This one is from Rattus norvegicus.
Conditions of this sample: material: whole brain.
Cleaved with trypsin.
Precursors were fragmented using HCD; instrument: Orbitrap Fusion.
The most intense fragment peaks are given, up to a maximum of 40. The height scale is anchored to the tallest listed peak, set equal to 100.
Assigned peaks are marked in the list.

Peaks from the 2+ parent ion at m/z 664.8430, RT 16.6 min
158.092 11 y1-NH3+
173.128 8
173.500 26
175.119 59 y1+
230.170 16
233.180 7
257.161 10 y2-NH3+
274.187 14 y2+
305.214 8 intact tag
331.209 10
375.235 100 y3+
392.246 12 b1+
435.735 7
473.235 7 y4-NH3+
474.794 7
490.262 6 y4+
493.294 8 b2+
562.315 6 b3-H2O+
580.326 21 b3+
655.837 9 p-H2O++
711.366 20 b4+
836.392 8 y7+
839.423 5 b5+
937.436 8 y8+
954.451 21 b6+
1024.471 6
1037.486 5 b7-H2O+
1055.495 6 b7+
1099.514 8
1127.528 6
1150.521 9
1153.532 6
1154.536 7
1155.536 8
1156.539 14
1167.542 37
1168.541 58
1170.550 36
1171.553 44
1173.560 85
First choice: [TMTpro]-STSMQDTVR, 0.99
Modifications: a TMTpro tag on the N-terminus
Precursor mass error: -0.9 ppm
Bonds covered: 8 of 8
Residues whose order the peaks leave open: none